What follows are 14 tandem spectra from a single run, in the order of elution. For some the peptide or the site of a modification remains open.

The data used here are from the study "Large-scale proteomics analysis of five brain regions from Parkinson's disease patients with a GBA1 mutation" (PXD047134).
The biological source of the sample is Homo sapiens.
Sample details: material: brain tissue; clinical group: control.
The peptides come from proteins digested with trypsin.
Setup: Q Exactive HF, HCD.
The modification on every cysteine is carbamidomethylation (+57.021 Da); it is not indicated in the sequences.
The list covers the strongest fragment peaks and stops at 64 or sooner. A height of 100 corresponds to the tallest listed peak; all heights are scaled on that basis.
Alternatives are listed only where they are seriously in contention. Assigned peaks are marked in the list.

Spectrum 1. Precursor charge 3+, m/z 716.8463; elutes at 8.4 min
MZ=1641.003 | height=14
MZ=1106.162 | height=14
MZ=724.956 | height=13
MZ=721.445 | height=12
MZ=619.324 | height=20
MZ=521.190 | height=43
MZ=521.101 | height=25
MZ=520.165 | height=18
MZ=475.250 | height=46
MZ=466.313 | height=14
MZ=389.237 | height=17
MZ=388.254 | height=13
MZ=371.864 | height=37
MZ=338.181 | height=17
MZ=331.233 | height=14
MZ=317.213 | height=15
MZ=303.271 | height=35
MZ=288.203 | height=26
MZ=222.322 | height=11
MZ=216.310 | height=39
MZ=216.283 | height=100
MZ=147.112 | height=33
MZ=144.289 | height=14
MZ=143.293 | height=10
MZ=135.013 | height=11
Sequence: unidentified

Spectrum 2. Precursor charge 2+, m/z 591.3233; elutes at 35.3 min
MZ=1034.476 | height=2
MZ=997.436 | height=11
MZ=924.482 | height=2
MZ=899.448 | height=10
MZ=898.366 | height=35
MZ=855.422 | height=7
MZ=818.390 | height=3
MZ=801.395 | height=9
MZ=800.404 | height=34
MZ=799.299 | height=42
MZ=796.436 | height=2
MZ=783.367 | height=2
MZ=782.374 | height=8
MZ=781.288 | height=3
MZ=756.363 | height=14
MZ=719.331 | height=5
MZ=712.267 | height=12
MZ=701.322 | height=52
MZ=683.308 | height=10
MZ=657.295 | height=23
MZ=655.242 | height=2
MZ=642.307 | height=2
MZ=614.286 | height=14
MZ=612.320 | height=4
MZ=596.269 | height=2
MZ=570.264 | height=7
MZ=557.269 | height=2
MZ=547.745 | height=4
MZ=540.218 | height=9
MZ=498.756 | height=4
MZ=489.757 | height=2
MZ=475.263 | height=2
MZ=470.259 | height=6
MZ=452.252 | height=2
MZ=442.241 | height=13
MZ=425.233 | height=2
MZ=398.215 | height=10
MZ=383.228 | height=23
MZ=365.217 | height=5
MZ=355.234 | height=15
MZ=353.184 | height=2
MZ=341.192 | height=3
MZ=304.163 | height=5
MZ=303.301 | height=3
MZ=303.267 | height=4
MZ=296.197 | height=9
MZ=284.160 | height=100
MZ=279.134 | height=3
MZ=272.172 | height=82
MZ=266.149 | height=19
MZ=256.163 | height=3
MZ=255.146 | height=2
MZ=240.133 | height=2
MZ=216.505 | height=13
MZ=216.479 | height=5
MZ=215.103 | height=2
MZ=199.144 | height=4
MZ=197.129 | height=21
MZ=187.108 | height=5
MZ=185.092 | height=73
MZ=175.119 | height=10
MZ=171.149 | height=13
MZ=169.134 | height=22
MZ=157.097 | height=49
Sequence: not identified

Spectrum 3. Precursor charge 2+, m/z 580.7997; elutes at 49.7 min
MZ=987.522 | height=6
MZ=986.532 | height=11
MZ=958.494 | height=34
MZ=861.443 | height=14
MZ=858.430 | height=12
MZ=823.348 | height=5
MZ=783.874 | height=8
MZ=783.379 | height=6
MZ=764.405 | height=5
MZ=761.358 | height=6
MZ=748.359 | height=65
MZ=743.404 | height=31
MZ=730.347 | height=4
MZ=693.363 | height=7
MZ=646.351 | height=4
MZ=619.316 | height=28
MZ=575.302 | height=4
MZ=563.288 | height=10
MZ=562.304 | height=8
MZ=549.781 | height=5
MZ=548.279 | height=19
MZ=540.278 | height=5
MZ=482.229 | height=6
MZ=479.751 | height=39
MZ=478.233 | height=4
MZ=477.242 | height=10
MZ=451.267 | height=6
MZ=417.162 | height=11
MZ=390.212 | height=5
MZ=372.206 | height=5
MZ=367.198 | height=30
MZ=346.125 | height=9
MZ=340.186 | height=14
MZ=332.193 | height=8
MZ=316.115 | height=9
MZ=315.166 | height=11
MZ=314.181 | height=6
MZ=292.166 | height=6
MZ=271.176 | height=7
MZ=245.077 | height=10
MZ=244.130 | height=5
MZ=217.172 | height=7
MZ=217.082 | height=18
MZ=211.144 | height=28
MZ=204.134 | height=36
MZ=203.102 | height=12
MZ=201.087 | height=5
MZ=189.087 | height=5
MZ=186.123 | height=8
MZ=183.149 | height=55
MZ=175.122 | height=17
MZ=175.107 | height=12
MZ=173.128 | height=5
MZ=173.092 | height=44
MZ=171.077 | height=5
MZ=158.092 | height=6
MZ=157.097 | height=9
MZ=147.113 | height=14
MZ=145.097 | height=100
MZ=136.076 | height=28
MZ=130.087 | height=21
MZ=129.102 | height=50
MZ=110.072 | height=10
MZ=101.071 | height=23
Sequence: no peptide assigned
A peptide near this m/z would explain some peaks: TATDEAYKDPSNLQGK, charge 3, m/z 579.95; its peaks: y(1) 147.11, b(2) 173.09, y(2) 204.13, y(3) 332.19, y(6) 646.35, y(7) 743.40, y(8) 858.43, y(9) 986.53

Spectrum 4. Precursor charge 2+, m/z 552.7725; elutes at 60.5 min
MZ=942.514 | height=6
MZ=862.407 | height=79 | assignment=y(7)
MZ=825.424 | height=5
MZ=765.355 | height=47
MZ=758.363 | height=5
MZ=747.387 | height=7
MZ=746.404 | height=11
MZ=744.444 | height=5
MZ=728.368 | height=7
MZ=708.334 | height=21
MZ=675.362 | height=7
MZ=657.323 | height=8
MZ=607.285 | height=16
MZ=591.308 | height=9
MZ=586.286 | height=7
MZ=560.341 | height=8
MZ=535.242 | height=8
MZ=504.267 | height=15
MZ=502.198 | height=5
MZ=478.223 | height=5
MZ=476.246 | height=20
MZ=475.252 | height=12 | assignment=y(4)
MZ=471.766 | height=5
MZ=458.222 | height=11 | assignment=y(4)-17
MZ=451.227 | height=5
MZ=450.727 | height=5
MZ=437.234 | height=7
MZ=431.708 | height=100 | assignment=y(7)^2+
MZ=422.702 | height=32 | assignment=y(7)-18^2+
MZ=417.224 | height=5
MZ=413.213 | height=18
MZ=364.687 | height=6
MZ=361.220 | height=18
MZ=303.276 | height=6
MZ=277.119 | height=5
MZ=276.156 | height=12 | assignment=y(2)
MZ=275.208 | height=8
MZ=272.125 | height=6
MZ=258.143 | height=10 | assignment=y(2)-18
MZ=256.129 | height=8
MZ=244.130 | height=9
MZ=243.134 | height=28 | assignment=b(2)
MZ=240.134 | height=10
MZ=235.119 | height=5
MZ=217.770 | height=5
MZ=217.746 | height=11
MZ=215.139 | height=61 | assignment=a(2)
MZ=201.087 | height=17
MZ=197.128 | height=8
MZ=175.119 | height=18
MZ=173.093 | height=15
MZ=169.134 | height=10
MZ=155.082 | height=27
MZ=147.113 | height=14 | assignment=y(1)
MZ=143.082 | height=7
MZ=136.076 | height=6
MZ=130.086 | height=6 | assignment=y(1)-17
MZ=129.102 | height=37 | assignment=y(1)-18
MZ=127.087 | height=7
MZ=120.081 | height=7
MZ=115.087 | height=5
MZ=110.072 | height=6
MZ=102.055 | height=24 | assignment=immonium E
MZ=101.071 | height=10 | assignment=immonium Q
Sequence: LEVQCQAEK
How sure: more likely than not

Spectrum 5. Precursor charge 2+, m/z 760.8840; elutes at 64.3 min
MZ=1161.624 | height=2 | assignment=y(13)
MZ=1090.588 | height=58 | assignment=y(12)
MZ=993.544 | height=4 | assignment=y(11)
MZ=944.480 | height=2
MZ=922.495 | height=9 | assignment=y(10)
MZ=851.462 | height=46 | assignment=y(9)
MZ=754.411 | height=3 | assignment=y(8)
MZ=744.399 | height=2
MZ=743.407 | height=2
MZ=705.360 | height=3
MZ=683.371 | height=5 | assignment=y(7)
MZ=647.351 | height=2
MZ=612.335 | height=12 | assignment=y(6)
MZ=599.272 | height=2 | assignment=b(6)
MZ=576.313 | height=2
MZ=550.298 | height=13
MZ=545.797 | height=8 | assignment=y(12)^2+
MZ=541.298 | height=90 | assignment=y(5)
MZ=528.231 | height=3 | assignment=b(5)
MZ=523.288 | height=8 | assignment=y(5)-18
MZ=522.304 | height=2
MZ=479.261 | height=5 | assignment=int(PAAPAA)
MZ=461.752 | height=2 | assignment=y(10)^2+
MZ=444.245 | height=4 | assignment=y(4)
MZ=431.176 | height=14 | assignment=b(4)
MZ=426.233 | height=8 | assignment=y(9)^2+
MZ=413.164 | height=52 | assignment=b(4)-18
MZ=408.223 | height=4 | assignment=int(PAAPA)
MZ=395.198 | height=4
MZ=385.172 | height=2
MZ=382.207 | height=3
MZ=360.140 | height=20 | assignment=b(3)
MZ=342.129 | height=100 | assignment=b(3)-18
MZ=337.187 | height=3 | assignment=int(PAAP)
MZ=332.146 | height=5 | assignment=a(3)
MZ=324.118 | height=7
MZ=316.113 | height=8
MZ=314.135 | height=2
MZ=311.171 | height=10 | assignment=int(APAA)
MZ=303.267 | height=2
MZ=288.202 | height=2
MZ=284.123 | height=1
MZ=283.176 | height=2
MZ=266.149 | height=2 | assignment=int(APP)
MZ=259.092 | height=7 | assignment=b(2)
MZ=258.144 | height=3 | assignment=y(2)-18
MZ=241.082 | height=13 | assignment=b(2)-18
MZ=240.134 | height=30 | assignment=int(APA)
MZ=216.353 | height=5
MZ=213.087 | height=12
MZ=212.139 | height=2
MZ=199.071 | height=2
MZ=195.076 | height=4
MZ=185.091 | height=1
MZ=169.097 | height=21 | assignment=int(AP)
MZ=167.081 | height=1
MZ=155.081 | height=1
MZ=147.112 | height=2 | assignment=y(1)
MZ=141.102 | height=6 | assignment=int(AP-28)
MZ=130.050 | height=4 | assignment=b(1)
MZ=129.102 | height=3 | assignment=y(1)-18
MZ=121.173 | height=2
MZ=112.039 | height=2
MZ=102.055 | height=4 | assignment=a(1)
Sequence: (+42.01)-SETAPAAPAAAPPAEK
How sure: almost certain

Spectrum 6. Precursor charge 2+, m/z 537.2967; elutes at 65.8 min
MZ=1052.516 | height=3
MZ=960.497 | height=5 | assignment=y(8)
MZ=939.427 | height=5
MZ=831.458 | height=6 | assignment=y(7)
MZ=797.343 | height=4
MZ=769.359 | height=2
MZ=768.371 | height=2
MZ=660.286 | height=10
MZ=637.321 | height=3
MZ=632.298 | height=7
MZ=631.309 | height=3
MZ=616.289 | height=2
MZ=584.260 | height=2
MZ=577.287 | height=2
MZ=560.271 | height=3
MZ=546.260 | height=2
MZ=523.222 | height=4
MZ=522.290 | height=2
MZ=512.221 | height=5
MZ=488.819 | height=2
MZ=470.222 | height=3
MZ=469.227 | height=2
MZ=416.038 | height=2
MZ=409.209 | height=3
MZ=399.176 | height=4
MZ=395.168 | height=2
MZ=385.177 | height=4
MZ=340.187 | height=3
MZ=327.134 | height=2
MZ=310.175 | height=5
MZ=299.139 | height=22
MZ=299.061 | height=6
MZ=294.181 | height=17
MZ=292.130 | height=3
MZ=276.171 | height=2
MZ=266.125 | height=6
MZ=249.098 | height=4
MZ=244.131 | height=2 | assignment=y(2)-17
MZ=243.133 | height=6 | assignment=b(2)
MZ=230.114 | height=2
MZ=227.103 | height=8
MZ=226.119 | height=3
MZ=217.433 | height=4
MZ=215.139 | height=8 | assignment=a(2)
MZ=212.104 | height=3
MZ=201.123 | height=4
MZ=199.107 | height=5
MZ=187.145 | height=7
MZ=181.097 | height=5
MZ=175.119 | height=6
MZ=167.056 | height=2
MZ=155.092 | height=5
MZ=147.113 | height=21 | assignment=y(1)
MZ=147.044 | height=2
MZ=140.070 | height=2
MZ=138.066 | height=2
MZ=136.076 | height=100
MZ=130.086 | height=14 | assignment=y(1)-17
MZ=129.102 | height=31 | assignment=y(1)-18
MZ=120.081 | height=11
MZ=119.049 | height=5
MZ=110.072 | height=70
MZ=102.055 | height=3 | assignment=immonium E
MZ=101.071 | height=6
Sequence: LEEIEAKNK
How sure: about even

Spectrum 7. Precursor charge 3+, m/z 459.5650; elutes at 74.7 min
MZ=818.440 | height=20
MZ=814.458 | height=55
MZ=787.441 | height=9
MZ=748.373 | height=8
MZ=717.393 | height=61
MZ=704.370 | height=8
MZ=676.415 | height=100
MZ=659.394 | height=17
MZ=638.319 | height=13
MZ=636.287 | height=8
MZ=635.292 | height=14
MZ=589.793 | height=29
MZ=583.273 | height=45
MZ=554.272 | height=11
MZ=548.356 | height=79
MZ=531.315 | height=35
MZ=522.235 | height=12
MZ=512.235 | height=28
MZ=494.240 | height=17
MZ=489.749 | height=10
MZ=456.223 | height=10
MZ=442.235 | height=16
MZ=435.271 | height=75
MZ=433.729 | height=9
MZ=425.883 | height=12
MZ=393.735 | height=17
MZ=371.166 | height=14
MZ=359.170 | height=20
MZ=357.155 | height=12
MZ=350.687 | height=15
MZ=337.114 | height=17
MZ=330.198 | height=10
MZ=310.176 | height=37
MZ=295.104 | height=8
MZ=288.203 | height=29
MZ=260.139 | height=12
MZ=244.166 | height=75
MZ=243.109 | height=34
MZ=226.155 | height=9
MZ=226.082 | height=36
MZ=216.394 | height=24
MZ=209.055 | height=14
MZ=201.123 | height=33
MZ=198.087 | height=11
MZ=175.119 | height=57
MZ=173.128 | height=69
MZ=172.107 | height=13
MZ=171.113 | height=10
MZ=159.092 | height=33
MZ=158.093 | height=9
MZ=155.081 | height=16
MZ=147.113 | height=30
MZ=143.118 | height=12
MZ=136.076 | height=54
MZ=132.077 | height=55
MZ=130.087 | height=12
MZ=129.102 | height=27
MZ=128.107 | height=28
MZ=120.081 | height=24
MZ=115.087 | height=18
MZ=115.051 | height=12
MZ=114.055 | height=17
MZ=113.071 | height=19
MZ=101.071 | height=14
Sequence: none found

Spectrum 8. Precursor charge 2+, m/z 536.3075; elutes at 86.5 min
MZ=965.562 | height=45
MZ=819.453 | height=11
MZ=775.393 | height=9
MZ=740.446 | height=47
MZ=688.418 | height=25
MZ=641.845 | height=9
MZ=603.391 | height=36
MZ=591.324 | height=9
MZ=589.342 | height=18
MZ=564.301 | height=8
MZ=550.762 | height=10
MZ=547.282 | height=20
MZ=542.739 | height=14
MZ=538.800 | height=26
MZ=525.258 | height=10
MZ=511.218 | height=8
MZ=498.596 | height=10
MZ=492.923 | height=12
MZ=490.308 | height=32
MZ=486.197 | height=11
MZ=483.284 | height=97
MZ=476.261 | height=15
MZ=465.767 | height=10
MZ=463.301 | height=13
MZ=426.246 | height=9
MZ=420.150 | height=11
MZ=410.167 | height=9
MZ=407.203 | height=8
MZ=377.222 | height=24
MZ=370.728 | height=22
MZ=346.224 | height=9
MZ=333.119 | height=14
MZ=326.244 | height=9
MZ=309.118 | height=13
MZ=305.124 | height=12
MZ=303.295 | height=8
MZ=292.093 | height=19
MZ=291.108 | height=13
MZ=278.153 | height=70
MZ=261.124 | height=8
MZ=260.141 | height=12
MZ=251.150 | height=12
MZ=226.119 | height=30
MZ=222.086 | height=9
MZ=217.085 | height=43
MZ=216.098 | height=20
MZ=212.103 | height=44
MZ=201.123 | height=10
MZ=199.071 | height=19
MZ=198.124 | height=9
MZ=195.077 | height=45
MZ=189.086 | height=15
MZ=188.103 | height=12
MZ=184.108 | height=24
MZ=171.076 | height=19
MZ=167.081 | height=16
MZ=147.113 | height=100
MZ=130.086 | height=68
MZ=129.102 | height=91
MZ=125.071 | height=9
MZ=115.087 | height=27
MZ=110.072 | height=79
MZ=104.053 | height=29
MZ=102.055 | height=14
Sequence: no reliable match
A peptide near this m/z would explain some peaks: NPNTSEPQHLLVMK, charge 3, m/z 536.61; its peaks: y(1) 147.11, b(2) 212.10, y(2) 278.15, y(3) 377.22, y(4) 490.31, y(5) 603.39, y(6) 740.45, y(8) 965.56

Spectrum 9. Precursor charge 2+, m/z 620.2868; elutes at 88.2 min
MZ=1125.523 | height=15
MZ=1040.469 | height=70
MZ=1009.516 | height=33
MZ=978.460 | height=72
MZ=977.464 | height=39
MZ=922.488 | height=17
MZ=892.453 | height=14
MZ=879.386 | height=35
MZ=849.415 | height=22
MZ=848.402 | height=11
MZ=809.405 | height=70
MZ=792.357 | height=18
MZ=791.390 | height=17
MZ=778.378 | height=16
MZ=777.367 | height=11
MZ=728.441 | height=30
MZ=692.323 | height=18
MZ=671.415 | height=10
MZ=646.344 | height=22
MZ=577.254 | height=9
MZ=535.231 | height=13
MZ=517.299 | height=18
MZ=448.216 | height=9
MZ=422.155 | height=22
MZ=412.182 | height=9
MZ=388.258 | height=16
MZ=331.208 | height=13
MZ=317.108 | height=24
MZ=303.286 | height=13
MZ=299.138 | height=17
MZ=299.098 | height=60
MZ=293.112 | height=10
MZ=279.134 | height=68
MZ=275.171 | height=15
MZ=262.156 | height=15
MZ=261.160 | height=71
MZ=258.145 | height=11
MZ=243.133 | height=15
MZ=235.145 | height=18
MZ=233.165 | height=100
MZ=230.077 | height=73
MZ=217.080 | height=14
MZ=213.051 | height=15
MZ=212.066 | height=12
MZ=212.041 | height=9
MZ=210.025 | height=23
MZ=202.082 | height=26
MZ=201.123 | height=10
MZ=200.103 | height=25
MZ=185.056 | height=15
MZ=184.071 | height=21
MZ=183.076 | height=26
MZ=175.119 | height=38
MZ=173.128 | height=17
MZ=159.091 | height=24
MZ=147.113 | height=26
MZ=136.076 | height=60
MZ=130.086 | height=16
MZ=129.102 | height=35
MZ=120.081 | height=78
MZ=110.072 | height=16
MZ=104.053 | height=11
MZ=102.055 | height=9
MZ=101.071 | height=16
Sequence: not identified

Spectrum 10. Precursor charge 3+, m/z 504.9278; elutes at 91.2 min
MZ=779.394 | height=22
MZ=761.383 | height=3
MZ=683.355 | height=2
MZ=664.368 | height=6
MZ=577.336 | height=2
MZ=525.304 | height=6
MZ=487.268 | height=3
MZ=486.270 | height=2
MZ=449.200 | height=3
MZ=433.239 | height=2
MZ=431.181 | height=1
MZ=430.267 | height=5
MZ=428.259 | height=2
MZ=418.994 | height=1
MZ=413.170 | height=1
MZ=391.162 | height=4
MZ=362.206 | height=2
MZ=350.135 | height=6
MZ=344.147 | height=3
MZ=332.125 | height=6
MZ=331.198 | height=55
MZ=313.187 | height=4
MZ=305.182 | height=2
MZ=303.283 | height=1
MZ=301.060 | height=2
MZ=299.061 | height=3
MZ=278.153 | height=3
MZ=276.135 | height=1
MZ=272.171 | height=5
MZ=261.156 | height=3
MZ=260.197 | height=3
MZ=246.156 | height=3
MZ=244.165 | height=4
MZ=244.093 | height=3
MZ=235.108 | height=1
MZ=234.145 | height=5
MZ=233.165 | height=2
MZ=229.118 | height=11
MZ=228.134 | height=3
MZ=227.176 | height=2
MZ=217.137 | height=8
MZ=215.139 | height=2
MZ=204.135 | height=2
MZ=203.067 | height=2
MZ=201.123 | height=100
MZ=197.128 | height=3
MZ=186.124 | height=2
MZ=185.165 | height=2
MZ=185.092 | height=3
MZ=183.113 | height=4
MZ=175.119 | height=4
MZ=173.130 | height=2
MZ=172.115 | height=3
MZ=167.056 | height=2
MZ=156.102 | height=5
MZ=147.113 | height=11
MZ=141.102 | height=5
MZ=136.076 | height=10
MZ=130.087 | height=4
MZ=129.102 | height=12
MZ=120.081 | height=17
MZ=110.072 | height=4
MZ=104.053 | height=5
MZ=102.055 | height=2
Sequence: unknown
A peptide near this m/z would explain some peaks: DIDSFVPSK, charge 2, m/z 504.26; its peaks: y(1) 147.11, b(2) 229.12, y(2) 234.15, y(3) 331.20, b(3) 344.15, y(4) 430.27, y(5) 577.34, y(6) 664.37, y(7) 779.39

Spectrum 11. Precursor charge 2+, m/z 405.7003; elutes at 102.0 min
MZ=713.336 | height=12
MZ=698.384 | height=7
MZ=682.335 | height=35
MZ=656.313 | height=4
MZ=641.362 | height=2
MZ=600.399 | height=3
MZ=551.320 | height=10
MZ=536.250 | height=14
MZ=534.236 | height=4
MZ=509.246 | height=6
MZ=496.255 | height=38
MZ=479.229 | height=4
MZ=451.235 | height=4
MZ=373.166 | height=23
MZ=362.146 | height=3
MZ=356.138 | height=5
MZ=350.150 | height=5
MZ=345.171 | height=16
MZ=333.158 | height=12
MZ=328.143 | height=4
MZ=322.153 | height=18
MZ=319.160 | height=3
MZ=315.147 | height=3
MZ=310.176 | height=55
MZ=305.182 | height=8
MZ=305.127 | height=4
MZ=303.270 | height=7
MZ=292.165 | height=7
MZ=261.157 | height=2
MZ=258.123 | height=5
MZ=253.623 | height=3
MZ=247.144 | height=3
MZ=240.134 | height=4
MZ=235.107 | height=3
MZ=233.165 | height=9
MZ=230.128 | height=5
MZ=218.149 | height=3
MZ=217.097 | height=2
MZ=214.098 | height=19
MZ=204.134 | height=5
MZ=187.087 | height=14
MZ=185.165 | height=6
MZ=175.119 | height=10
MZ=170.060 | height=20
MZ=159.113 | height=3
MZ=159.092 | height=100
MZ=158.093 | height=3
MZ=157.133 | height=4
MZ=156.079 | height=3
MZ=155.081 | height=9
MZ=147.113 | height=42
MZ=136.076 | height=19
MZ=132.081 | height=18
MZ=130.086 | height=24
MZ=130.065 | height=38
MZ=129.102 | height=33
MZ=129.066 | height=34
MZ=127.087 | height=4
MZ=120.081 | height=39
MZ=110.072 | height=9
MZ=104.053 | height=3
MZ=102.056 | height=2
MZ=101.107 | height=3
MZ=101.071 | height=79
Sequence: unassigned

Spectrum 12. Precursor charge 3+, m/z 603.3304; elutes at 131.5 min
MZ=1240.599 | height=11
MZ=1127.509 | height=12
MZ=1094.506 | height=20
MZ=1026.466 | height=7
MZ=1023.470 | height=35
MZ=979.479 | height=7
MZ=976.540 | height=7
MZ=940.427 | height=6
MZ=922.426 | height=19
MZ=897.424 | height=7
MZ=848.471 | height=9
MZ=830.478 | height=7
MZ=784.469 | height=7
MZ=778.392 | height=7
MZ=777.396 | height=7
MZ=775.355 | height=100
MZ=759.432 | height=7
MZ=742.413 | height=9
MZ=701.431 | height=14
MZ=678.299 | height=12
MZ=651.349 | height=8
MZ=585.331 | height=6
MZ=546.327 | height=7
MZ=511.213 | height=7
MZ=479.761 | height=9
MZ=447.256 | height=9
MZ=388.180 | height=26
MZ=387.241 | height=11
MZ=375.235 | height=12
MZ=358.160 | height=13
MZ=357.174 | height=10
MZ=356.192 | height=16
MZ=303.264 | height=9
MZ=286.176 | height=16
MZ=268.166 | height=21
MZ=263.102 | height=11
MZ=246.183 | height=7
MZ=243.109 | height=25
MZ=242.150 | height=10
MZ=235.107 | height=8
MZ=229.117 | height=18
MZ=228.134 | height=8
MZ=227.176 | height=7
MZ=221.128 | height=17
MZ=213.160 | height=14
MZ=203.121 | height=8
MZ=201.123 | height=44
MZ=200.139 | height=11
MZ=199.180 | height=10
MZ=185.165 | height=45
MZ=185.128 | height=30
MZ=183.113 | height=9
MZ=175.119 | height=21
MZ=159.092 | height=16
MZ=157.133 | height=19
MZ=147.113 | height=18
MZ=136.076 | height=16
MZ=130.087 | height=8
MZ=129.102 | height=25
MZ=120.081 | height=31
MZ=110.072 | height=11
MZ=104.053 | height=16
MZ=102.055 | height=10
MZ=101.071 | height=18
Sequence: no confident match
A peptide near this m/z would explain some peaks: IATFPGMWER, charge 2, m/z 604.30; its peaks: y(1) 175.12, b(2) 185.13, b(3) 286.18, y(5) 678.30, y(6) 775.36, y(7) 922.43, y(8) 1023.47, y(9) 1094.51

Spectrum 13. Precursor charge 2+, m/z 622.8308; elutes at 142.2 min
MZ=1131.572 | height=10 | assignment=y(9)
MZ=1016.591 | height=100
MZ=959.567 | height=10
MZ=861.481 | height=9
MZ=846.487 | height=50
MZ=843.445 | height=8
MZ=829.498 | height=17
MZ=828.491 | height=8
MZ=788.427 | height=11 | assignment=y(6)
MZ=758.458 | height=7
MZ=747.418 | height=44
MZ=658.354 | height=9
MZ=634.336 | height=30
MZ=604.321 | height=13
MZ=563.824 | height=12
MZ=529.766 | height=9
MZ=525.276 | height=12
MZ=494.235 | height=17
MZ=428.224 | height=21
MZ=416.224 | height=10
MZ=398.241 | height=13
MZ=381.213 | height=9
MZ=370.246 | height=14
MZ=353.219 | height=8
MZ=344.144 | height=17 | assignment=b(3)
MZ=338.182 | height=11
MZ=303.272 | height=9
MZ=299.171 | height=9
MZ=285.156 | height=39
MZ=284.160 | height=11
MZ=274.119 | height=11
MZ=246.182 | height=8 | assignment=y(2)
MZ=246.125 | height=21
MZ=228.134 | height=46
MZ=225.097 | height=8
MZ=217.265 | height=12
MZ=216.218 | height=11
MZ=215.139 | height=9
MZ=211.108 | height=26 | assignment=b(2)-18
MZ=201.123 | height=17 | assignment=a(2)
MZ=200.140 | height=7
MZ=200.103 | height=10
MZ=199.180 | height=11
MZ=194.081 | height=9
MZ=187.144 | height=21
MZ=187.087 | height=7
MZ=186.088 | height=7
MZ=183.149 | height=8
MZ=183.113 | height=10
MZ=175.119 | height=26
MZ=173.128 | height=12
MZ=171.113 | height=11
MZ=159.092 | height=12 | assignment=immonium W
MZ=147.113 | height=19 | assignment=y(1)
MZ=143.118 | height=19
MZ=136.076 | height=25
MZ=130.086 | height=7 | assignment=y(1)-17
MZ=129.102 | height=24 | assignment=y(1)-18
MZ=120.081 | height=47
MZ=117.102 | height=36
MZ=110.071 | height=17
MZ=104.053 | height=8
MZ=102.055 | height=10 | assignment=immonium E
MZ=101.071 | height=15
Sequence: IDDIWNLEVK
How sure: more likely than not

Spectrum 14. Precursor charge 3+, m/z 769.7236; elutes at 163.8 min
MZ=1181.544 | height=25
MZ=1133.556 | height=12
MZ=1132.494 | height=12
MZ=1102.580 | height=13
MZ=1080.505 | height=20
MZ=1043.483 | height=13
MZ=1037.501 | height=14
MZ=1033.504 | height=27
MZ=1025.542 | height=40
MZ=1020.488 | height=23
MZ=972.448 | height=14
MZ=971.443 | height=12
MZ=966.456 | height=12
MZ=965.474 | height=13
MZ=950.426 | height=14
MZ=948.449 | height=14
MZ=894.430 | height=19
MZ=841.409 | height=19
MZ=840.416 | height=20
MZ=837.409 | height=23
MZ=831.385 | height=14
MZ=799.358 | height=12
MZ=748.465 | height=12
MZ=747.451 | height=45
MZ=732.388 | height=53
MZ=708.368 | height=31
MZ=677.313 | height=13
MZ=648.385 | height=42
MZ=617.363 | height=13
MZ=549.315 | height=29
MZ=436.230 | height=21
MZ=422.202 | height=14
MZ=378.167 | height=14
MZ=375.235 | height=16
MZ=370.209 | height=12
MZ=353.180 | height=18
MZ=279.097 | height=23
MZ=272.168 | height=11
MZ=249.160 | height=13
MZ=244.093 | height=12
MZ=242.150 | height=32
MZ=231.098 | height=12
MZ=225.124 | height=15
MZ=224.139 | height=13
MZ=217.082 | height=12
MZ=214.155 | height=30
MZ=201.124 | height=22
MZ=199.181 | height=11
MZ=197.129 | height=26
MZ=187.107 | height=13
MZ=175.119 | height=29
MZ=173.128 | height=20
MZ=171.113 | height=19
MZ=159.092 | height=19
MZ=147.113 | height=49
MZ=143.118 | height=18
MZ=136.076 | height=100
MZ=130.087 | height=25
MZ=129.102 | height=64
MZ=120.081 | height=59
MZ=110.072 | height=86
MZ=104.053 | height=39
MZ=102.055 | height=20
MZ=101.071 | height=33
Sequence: none found